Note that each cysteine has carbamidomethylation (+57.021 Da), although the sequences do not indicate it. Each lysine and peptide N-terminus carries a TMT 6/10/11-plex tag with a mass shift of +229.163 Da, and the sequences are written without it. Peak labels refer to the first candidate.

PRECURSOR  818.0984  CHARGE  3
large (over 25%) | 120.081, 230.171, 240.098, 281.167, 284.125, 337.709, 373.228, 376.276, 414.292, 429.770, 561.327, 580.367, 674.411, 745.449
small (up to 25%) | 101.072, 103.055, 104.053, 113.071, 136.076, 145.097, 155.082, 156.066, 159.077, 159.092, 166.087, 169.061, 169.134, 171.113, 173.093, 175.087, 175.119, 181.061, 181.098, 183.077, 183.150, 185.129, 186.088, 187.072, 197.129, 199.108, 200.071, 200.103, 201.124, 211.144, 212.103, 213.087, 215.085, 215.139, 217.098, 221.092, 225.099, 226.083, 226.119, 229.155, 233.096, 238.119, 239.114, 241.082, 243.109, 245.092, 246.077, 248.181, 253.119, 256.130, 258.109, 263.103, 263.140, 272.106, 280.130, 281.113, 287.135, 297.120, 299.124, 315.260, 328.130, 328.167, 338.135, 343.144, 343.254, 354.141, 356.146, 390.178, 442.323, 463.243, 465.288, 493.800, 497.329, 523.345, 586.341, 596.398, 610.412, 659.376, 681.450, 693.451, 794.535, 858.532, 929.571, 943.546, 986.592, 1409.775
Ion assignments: imm. Q at 101.072, imm. M at 104.053, imm. F at 120.081, y1 at 166.087, cleaved tag at 230.171, y2-NH3 at 263.103, y2 at 280.130, internal-TGQ at 287.135, a1 at 315.260, b1 at 343.254, y3-H2O at 390.178, b2 at 414.292, b3-CH4SO at 497.329, b3 at 561.327, b4-CH4SO at 610.412, b4 at 674.411, b5-CH4SO at 681.450, b5 at 745.449, b6-CH4SO at 794.535, b6 at 858.532, b7 at 929.571, b8 at 986.592
Peptide matches:
1. LAM(ox)LAIAGMTAQELVTGQQNF - 0.99
Mods: oxidation on M3
Monoisotopic mass: 2451.2705 Da
Precursor mass error: +1.2 ppm
Intensity explained: 34%
Bond coverage: 10 of 20
Measured neutral mass: 2451.273 Da
Order not fixed by the main ion series: M9-Q19

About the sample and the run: The sample was prepared from Emiliania huxleyi. The peptides come from proteins digested with trypsin. Instrument = Q Exactive HF; fragmentation = HCD.